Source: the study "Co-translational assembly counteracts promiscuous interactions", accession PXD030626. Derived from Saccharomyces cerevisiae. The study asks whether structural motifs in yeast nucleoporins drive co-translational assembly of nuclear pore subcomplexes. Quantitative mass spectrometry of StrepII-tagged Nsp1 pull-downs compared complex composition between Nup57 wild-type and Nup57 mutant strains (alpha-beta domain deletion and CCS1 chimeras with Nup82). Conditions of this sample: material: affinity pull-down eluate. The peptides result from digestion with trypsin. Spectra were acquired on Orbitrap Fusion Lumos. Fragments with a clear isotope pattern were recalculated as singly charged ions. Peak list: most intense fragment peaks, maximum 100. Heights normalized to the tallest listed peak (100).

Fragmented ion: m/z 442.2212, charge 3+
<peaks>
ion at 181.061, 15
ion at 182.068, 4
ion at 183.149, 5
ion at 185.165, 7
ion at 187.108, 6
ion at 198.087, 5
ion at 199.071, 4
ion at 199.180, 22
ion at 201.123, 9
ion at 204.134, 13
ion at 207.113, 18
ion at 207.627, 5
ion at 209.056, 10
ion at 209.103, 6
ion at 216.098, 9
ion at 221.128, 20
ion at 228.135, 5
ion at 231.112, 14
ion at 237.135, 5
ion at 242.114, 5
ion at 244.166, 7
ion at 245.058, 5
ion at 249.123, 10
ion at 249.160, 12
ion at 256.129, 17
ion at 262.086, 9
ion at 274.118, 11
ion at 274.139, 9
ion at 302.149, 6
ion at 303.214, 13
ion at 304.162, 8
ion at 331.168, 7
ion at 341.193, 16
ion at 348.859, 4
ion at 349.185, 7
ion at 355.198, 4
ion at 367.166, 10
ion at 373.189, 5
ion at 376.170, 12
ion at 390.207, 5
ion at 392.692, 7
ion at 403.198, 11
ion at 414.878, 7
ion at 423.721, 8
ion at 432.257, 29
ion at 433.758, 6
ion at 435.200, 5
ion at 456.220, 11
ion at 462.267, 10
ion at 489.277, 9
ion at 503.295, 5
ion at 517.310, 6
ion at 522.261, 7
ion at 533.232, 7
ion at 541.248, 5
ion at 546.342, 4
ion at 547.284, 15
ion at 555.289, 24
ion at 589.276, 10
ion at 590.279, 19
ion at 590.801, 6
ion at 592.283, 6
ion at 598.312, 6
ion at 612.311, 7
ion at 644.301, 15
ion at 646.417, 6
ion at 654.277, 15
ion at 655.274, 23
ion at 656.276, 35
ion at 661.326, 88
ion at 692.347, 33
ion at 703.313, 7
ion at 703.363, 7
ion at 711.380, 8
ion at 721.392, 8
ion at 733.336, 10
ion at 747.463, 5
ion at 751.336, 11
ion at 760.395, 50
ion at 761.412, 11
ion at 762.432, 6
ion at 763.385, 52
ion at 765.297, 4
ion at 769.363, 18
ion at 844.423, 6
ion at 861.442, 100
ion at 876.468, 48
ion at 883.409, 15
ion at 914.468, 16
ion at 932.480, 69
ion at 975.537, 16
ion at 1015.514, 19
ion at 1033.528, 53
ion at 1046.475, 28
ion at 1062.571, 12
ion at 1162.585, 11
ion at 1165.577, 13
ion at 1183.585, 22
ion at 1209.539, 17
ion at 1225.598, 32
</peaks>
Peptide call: GSFTATVNDERK
Certainty: high
Calculated monoisotopic mass: 1323.6419 Da
Mass error: -0.1 ppm
Matched intensity: 36%
Backbone bonds with an ion: 9 of 11
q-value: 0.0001
Source protein: DNA-directed RNA polymerase I subunit RPA190 (RPA190, P10964)
Location: 206-217
Marked peaks: 207.627 is y3-H2O²⁺ | 256.129 is internal TAT-H2O | 274.118 is b3-H2O | 274.139 is internal TAT | 303.214 is y2 | 331.168 is y5²⁺ | 432.257 is y3 | 547.284 is y4 | 590.801 is y10²⁺ | 644.301 is y5-NH3 | 661.326 is y5 | 760.395 is y6 | 844.423 is y7-NH3 | 861.442 is y7 | 914.468 is y8-H2O | 932.480 is y8 | 1015.514 is y9-H2O | 1033.528 is y9 | 1162.585 is y10-H2O